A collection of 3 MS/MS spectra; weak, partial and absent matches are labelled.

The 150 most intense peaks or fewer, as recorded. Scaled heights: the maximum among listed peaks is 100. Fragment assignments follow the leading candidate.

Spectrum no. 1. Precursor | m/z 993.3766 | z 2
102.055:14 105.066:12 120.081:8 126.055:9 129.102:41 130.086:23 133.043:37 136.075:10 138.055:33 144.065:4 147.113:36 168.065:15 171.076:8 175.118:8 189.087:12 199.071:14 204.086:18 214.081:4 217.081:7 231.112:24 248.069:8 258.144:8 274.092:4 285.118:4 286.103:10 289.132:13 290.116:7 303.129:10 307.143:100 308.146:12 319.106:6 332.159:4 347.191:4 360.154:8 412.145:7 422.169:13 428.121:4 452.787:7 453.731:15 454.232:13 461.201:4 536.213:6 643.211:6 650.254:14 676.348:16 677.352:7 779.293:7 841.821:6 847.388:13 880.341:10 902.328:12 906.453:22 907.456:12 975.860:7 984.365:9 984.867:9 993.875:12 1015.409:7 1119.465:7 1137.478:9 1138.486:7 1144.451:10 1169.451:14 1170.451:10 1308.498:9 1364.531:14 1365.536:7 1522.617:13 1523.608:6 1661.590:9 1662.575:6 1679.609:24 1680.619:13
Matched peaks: a1+ (102.055), y1-H2O+ (129.102), y1-NH3+ (130.086), Imm-C(cam) (133.043), Imm-Y (136.075), y1+ (147.113), a2+ (189.087), b2-H2O+ (199.071), b2+ (217.081), int SC[+57.0215] (248.069), b3-H2O+ (286.103), y2-H2O+ (289.132), y2-NH3+ (290.116), y2+ (307.143), y2+ isotope (308.146), int C[+57.0215]GT (319.106), y3+ (422.169), y4+ (536.213), y5+ (650.254), y14++ (841.821), y7+ (902.328), prec-H2O++ (984.365), prec-H2O++ isotope (984.867), y8+ (1015.409), y9+ (1144.451), y11+ (1364.531), y11+ isotope (1365.536), y13+ (1522.617), y13+ isotope (1523.608), b15-H2O+ (1661.590), b15+ (1679.609), b15+ isotope (1680.619)
Plausible peptides:
1. ESSC[+57.0215]GTGYELTENNDC[+57.0215]K and a sodium ion in place of a proton (+21.982 Da), position not fixed by the fragments	90%

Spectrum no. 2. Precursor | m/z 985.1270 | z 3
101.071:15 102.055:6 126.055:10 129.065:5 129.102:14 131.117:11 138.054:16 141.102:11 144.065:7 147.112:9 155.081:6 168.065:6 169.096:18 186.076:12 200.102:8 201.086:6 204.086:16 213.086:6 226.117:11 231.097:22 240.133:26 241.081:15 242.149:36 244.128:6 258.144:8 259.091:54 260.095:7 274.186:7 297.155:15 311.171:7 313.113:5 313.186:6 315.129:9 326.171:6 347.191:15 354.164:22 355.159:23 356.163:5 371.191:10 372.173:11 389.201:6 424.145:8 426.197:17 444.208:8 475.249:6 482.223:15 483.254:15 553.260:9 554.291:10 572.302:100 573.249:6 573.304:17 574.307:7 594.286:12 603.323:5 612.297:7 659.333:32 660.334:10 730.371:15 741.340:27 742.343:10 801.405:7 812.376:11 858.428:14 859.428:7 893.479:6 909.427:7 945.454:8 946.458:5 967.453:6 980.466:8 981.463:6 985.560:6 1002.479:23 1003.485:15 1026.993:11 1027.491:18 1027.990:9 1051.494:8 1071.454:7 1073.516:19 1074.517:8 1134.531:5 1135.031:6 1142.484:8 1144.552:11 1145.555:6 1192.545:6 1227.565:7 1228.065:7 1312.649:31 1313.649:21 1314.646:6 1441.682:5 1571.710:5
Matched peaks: Imm-Q (101.071), a1+ (102.055), int AG (129.065), y1-H2O+ (129.102), int AP-CO (141.102), y1+ (147.112), int PG (155.081), int AP (169.096), int QA (200.102), int AE (201.086), int PGA (226.117), a2+ (231.097), int APA (240.133), b2-H2O+ (241.081), int LQ (242.149), int DK (244.128), y2-H2O+ (258.144), b2+ (259.091), b2+ isotope (260.095), int PGAA (297.155), int APAA (311.171), int LQA (313.186), int QAN[+0.9840] (315.129), y3+ (347.191), b3-H2O+ (354.164), int PAAD (355.159), int PAAD isotope (356.163), int ELQ (371.191), b3+ (372.173), int PGAAE (426.197), int ADKE (444.208), y5+ (475.249), b4-H2O+ (482.223), int PAADK (483.254), b5-H2O+ (553.260), y6-H2O+ (554.291), y6+ (572.302), y6+ isotope (573.304), y6+ 2nd isotope (574.307), int PAADKE (612.297), y7+ (659.333), y7+ isotope (660.334), y8+ (730.371), y9+ (801.405), y10+ (858.428), y10+ isotope (859.428), y11+ (945.454), y11+ isotope (946.458), y12+ (1002.479), y12+ isotope (1003.485), y23++ (1026.993), y23++ isotope (1027.491), y23++ 2nd isotope (1027.990), y13+ (1073.516), y13+ isotope (1074.517), y26++ (1134.531), y26++ isotope (1135.031), y14+ (1144.552), y14+ isotope (1145.555), y28++ (1227.565), y28++ isotope (1228.065), y16+ (1312.649), y16+ isotope (1313.649), y16+ 2nd isotope (1314.646), y17+ (1441.682)
Plausible peptides:
1. EELQAN[+0.9840]GSAPAADKEEPAAAGSGAASPGAAEK	90%

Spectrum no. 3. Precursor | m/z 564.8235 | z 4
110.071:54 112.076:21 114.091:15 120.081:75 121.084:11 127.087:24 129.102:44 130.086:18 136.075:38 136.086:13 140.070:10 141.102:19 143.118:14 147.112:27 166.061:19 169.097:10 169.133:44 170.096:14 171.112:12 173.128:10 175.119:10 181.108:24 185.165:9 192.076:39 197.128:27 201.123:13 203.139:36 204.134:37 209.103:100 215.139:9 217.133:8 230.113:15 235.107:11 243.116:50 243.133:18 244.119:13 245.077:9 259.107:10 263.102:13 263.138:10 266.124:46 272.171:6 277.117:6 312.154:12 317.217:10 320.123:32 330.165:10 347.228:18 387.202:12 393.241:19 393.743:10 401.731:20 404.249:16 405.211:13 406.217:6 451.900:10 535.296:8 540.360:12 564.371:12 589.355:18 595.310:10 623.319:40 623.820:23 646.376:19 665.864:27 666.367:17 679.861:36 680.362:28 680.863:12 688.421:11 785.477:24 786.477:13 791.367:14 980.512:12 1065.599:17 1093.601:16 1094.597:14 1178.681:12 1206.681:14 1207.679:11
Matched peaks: Imm-H (110.071), y1-H2O+ (129.102), y1-NH3+ (130.086), y1+ (147.112), b2+ (266.124), int LES-H2O (312.154), int LES (330.165), y3+ (347.228), y7++ (393.241), y7++ isotope (393.743), y5+ (589.355), b11++ (623.319), b11++ isotope (623.820), b12++ (679.861), b12++ isotope (680.362), b12++ 2nd isotope (680.863), y6+ (688.421), y7+ (785.477), y7+ isotope (786.477), b7+ (791.367)
Plausible peptides:
1. [+57.0215]-AHPALEDLRQGLLPVLESLK	15%
2. AHPALE[+57.0215]DLRQGLLPVLESLK	10%
3. AH[+57.0215]PALEDLRQGLLPVLESLK	5%
4. AHPALED[+57.0215]LRQGLLPVLESLK	5%

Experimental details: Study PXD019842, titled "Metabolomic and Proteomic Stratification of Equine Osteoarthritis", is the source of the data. The sample material stems from Equus caballus. Enzymatic digestion was performed using trypsin. The experiment used Q Exactive as its mass spectrometer.